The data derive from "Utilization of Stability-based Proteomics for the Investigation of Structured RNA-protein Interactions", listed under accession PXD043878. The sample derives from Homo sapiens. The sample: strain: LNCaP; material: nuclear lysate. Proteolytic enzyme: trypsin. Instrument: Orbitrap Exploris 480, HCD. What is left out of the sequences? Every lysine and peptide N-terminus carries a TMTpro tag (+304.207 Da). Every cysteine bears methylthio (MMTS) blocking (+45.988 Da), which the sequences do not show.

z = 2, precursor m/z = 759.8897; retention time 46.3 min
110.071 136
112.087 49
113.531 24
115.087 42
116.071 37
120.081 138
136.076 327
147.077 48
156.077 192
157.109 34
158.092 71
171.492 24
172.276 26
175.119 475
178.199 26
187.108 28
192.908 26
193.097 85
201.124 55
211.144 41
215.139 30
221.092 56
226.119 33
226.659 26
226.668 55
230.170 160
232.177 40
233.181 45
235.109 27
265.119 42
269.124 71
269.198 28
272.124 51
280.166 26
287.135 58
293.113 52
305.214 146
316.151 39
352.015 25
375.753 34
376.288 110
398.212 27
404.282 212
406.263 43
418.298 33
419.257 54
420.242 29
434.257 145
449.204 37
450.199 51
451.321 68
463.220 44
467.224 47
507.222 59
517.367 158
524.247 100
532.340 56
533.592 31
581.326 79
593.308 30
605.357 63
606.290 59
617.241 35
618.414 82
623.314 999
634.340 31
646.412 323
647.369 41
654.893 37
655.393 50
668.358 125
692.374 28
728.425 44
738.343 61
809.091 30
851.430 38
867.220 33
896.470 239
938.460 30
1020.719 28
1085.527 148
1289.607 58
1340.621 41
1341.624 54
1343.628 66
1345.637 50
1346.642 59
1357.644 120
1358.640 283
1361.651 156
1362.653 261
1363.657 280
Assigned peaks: y1+ 175.119, y3+ 467.224, y4+ 524.247, y5+ 623.314, y6+ 738.343, y7+ 851.430, y8+ 938.460, y9+ 1085.527, b1+ 434.257, b2+ 581.326, b3+ 668.358, b5+ 896.470, y1-H2O+ 157.109, y1-NH3+ 158.092, y2-NH3+ 287.135, y3-NH3+ 450.199, y4-NH3+ 507.222, y5-NH3+ 606.290, a1+ 406.263, internal DVG 272.124, internal SID 316.151, internal VGYE 449.204, internal FSID 463.220, imm(R-NH3) 112.087, imm(F) 120.081, imm(Y) 136.076, whole tag 305.214
Assignment: EFSIDVGYER (firm)
Modifications: only the fixed ones | Chemical formula: C62[13C]7H104N14[15N]2O22 | Calculated mass: 1517.7687 Da | Precursor error: -2.5 ppm | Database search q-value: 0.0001 | Protein: Actin-related protein 3 (ACTR3, P61158) | Residues: 266-275 | Taxon: Homo sapiens | Residues whose order the peaks leave open: Y8-E9